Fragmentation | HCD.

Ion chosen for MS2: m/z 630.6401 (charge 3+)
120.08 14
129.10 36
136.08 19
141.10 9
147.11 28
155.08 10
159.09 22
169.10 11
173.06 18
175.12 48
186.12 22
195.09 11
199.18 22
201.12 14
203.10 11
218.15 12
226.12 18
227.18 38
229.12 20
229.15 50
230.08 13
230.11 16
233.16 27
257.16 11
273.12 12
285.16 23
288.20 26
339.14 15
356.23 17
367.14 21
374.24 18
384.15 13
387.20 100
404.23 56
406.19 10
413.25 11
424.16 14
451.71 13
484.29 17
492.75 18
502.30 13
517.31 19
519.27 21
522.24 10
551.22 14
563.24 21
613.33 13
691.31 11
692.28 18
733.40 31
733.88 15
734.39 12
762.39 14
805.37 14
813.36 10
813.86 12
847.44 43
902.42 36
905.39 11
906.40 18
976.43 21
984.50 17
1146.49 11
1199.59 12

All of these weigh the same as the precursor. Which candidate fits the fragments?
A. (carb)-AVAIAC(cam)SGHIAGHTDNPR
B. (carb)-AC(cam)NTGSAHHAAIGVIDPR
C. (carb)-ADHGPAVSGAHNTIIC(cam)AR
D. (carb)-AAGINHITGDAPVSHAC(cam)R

(C)

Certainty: 0.99
Fragment annotation: 175.12 is y1 | 226.12 is int GPA | 230.08 is b2 | 339.14 is a3 | 367.14 is b3 | 387.20 is int IIC(cam) | 406.19 is y3 | 424.16 is b4 | 492.75 is y8^2+ | 519.27 is y4 | 522.24 is b11^2+ | 691.31 is b7 | 733.40 is y6 | 733.88 is y14^2+ | 762.39 is y15^2+ | 847.44 is y7 | 906.40 is b10 | 984.50 is y8 | 1199.59 is y11